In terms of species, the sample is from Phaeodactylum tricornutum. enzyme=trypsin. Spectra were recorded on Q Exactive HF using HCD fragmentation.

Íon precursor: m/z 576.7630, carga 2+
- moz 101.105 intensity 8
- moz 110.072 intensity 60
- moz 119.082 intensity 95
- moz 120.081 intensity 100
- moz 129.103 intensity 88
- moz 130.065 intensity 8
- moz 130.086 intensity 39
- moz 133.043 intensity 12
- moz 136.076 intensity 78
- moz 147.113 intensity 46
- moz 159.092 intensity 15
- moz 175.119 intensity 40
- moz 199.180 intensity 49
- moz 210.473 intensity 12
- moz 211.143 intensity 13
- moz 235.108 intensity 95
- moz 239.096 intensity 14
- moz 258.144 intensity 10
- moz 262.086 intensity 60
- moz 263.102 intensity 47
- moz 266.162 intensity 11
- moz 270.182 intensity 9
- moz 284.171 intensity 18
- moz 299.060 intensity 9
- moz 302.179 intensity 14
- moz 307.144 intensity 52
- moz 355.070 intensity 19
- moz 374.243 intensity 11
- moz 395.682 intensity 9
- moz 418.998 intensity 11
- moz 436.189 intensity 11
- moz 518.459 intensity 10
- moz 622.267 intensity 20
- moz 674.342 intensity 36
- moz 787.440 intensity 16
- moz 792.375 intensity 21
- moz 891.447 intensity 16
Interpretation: TC[+57.0215]VGIWEC[+57.0215]K
Confidence: secure
Next best: none found
PTMs: carbamidomethylation on C2 and carbamidomethylation on C8
Chemical formula: C49H77N13O15S2
Error: +0.9 ppm
Explained intensity: 33%
Bonds covered: 6 of 8
Protein: 60S ribosomal protein L37a (PTTT1_LOCUS16055, A0A8J9T0P3)
Residues: 50-58
Observed mass: 1151.511 Da
Peak identities: 147.113 is y1 | 307.144 is y2 | 436.189 is y3 | 622.267 is y4 | 792.375 is y6 | 891.447 is y7 | 262.086 is b2 | 129.103 is y1-H2O | 130.086 is y1-NH3 | 270.182 is internal VGI | 133.043 is Imm-C(cam) | 159.092 is Imm-W